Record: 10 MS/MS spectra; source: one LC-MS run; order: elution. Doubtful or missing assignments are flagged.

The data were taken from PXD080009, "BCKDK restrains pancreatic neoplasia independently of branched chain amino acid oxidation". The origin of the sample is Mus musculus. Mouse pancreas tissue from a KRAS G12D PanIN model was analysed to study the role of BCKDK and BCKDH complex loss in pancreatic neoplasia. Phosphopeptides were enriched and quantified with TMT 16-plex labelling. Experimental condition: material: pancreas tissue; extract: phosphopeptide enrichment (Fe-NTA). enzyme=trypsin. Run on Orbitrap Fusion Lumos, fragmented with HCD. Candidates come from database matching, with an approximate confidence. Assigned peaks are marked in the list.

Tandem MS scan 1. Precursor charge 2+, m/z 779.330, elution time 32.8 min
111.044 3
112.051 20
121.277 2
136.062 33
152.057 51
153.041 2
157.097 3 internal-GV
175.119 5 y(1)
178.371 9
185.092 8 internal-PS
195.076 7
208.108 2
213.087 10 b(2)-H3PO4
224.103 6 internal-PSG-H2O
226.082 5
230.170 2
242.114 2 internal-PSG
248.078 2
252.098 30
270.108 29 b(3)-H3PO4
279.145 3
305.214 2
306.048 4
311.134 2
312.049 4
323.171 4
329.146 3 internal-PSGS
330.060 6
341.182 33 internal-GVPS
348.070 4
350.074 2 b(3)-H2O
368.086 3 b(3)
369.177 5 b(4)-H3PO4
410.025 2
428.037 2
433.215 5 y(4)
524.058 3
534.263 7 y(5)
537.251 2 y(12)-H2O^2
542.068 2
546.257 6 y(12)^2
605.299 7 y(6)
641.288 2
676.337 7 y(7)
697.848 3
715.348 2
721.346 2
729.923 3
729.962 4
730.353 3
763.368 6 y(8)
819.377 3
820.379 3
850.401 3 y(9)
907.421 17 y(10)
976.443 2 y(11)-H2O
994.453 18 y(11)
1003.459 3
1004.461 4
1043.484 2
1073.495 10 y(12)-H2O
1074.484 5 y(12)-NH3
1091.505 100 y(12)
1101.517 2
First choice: (+42.01)-S(+79.97)TGVPSGSSAATGSNR (confidence 0.65); alternatively (+42.01)-ST(+79.97)GVPSGSSAATGSNR (confidence 0.30)
The doubt is over which residue is modified.
Organism: Mus musculus

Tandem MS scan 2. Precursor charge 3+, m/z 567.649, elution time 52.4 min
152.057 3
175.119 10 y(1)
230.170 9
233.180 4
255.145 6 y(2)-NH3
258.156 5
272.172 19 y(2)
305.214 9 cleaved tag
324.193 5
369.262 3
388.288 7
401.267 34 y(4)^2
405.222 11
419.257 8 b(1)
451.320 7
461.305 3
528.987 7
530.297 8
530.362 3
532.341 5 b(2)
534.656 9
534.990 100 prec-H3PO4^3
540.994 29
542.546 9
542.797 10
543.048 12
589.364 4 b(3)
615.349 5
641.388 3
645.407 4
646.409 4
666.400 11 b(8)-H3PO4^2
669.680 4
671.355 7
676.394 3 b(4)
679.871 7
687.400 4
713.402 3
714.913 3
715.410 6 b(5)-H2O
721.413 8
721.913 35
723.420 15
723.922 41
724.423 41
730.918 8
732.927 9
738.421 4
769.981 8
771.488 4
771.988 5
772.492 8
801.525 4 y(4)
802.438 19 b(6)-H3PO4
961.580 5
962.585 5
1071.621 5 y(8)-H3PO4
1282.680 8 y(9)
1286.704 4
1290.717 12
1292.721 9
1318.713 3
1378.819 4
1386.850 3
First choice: (+304.21)-NLGSGS(+79.97)PK(+304.21)PR (confidence 0.95)
PTMs: a TMTpro tag on the N-terminus, phosphorylation on S6 and a TMTpro tag on K8
Calculated mass: 1699.9268 Da
Bonds covered: 7 of 9
Organism: Mus musculus

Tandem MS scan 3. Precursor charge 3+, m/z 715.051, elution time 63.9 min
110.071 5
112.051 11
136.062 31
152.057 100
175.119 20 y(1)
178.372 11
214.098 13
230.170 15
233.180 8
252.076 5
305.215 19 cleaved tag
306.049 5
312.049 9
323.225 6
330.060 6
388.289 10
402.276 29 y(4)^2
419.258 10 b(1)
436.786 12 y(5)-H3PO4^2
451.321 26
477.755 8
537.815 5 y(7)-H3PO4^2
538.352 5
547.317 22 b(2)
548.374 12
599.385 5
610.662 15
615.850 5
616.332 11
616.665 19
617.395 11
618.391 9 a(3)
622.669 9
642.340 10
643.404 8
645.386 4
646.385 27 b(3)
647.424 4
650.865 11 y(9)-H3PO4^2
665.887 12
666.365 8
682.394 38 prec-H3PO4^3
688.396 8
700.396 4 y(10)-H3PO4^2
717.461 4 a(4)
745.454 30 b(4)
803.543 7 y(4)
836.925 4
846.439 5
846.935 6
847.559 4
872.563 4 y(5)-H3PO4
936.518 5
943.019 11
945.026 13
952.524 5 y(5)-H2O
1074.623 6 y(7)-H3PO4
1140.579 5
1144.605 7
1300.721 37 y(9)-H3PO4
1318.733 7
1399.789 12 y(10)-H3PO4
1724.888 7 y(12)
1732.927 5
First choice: (+304.21)-NQVVPESDS(+79.97)PVK(+304.21)R (confidence 0.99)
PTMs: a TMTpro tag on the N-terminus, phosphorylation on S9 and a TMTpro tag on K12
Calculated mass: 2142.1331 Da
Bonds covered: 6 of 12
Organism: Mus musculus

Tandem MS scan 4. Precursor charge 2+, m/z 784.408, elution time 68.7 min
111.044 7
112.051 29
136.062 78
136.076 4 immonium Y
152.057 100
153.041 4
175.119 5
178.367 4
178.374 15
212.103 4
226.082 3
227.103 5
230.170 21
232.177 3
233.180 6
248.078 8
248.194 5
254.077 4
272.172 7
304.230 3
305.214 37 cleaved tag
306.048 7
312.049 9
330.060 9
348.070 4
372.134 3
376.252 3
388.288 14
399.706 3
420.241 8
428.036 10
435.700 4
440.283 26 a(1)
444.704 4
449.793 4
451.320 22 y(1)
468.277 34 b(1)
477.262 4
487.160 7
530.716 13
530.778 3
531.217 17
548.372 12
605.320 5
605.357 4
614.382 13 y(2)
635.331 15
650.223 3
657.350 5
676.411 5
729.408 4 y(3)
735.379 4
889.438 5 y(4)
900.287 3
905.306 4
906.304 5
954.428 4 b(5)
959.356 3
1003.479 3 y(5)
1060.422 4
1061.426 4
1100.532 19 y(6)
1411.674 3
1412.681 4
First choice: (+304.21)-YPNC(+57.02)DYK(+304.21) (confidence 0.99)
PTMs: a TMTpro tag on the N-terminus, carbamidomethylation on C4 and a TMTpro tag on K7
Calculated mass: 1566.7998 Da
Bonds covered: 6 of 6

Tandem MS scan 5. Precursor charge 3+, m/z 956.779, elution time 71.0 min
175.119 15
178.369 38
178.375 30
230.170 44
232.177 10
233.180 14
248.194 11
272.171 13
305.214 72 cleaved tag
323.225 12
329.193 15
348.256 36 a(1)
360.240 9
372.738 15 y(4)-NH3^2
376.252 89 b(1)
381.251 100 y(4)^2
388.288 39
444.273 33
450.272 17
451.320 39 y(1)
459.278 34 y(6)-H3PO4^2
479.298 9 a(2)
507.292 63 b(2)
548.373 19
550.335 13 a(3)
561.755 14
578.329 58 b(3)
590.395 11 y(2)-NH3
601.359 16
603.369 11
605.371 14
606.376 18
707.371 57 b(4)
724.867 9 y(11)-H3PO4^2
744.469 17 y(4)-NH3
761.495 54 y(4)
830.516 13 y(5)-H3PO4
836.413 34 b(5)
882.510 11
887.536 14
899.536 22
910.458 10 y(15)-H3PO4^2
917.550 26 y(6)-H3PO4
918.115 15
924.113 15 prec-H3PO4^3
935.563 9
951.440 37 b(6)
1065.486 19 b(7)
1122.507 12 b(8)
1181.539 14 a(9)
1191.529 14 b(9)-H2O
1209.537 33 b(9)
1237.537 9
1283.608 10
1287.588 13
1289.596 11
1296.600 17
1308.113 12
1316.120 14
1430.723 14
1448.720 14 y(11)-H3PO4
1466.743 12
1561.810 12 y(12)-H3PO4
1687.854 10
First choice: (+304.21)-AMAEEDNGSIGEETDSS(+79.97)PGRK(+304.21) (confidence 0.95)
PTMs: a TMTpro tag on the N-terminus, phosphorylation on S17 and a TMTpro tag on K21
Calculated mass: 2867.3141 Da
Bonds covered: 11 of 20
Organism: Mus musculus

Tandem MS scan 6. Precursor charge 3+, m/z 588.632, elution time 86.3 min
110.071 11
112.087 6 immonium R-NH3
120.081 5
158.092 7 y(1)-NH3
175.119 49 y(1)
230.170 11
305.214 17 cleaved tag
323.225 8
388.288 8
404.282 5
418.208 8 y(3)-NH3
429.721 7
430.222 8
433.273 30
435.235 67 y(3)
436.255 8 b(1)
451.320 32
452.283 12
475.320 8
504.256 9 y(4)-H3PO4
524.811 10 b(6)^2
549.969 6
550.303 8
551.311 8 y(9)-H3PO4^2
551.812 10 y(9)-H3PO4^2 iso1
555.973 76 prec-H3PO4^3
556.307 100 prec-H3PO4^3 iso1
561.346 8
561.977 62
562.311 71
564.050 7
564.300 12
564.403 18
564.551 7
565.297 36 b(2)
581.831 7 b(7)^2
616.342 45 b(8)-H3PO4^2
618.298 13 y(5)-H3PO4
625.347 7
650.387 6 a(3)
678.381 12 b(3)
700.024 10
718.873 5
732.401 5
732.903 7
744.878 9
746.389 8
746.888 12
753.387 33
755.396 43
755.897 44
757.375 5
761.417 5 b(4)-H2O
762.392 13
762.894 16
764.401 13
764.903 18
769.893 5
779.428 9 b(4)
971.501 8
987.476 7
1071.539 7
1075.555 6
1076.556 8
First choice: (+304.21)-MEITIRNS(+79.97)PYR (confidence 0.99)
PTMs: a TMTpro tag on the N-terminus and phosphorylation on S8
Calculated mass: 1762.8762 Da
Bonds covered: 8 of 10
Organism: Mus musculus

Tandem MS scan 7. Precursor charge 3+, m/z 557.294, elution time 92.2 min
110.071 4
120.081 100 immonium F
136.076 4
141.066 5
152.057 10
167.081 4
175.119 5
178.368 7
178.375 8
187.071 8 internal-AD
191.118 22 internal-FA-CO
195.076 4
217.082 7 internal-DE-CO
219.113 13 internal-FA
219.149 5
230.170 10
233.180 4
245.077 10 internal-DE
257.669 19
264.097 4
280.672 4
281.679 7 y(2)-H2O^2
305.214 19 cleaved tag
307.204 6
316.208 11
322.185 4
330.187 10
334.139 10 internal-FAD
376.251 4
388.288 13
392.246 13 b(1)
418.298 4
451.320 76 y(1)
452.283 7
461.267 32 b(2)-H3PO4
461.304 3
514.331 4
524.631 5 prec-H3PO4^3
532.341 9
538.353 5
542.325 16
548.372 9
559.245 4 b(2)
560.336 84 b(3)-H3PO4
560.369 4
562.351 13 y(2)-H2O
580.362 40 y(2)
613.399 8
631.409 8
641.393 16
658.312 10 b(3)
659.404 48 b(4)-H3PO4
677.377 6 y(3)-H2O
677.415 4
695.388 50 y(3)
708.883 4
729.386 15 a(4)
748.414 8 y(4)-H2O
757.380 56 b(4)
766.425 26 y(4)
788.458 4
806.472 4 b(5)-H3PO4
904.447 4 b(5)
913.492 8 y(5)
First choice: (+304.21)-SS(+79.97)VVFADEK(+304.21) (confidence 0.98)
PTMs: a TMTpro tag on the N-terminus, phosphorylation on S2 and a TMTpro tag on K9
Calculated mass: 1668.8621 Da
Bonds covered: 8 of 8
Organism: Mus musculus

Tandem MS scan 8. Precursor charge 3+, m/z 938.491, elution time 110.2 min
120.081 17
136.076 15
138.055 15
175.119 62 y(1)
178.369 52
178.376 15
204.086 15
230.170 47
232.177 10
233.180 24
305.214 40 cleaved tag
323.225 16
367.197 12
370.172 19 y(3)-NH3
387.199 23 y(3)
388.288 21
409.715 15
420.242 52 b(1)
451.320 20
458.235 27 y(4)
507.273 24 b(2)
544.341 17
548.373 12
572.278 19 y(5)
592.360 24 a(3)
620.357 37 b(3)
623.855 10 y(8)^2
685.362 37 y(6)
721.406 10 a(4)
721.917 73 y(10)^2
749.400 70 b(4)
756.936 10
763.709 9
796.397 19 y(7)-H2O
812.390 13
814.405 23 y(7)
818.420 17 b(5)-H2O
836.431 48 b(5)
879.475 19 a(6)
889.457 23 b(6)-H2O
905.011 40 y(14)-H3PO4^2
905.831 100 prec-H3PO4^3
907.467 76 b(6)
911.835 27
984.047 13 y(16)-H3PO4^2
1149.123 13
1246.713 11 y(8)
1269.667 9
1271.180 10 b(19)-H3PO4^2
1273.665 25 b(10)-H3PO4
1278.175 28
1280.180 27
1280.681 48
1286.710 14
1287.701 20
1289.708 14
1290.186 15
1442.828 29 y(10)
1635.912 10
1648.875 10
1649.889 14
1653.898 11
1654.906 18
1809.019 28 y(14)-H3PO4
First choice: (+304.21)-DSLESAPSLS(+79.97)PVK(+304.21)ELNAPDR (confidence 0.70); alternatively (+304.21)-DSLESAPS(+79.97)LSPVK(+304.21)ELNAPDR (confidence 0.30)
The doubt is over which residue is modified.
Organism: Mus musculus

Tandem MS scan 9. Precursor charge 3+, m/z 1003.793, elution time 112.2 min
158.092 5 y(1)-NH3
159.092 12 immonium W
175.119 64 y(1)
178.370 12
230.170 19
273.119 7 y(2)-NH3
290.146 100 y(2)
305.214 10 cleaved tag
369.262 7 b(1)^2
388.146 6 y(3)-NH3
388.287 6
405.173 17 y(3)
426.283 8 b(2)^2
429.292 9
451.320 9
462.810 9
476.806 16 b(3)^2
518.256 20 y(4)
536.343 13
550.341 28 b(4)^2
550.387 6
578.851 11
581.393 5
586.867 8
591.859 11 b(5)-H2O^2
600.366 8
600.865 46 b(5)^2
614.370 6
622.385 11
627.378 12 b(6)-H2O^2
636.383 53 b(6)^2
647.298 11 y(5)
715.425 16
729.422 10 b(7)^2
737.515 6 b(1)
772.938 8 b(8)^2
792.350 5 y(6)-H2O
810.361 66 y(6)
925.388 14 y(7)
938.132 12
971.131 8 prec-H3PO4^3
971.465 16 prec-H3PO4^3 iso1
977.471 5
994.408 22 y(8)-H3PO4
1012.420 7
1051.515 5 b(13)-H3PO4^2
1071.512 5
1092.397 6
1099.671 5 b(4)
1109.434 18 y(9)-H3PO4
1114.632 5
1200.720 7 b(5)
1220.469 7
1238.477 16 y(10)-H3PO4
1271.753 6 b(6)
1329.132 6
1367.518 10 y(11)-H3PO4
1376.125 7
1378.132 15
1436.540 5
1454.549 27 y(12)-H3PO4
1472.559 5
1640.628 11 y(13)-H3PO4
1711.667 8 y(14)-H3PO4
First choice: (+304.21)-K(+304.21)NTFTAWSEEDS(+79.97)DYEIDDR (confidence 0.99)
PTMs: a TMTpro tag on the N-terminus, a TMTpro tag on K1 and phosphorylation on S12
Calculated mass: 3008.3574 Da
Bonds covered: 15 of 18
Organism: Mus musculus

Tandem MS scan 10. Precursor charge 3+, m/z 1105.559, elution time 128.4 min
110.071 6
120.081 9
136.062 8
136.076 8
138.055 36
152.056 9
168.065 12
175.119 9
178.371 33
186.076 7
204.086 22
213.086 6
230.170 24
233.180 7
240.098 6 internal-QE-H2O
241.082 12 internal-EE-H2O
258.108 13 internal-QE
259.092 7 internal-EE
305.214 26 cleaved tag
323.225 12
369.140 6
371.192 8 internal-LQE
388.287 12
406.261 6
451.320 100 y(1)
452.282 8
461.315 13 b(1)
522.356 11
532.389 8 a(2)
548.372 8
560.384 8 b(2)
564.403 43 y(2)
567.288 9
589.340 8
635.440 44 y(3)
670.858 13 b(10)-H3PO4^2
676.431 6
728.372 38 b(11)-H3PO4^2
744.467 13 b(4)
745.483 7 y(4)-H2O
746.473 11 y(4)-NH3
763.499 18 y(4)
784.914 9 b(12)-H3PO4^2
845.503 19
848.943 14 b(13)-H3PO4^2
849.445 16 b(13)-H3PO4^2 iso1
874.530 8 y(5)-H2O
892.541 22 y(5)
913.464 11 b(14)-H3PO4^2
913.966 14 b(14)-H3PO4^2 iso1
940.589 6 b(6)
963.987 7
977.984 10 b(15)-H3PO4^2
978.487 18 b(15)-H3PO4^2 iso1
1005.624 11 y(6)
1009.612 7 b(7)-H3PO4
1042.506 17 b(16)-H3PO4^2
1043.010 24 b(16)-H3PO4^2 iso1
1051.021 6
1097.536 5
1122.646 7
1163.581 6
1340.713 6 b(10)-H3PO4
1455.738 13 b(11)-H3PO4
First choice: (+304.21)-RVPSPVS(+79.97)SEDDLQEEEQLEQAIK(+304.21) (confidence 0.55); alternatively (+304.21)-RVPSPVSS(+79.97)EDDLQEEEQLEQAIK(+304.21) (confidence 0.45)
The doubt is over which residue is modified.
Organism: Mus musculus